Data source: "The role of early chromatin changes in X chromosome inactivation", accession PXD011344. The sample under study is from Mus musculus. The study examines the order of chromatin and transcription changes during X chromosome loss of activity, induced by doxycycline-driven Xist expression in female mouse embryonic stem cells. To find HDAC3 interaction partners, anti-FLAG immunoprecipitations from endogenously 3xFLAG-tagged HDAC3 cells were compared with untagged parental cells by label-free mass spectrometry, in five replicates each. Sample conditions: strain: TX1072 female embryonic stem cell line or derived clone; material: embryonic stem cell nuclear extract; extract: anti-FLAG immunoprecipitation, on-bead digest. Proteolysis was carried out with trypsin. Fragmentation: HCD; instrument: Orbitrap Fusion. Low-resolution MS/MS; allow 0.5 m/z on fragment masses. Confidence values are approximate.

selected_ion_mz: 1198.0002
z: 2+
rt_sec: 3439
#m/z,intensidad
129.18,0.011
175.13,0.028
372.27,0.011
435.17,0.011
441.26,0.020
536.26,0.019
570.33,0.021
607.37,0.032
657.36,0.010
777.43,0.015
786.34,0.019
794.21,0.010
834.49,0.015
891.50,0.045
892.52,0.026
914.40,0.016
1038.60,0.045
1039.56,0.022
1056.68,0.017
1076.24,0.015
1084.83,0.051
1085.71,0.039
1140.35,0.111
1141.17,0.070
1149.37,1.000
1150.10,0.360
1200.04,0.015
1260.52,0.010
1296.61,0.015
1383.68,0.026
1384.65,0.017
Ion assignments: y1 +R = 175.13, y4 +TME = 536.26, y5 +A = 607.37, y7 +GI = 777.43, y8 +G = 834.49, y9 +G = 891.50, y10 +F = 1038.60, y13 +SEE = 1383.68, b3 +KGW = 372.27, y20-H3PO4^2 = 1084.83, b4-H3PO4 = 441.26, b5-H3PO4 = 570.33, b6-H3PO4 = 657.36, b7-H3PO4 = 786.34, b8-H3PO4 = 914.40, precursor-H3PO4^2 = 1149.37, y9 iso1 = 892.52, y10 iso1 = 1039.56, y13 iso1 = 1384.65
Assignment: KGWS[+79.9663]ESEQSEEFGGGIATMER [0.50]; alternatively KGWSES[+79.9663]EQSEEFGGGIATMER [0.45]
Same sequence; the site is what is uncertain.
Source protein: LIM domain and actin-binding protein 1 (Lima1, Q9ERG0); Protein positions: 612-632; Taxon: Mus musculus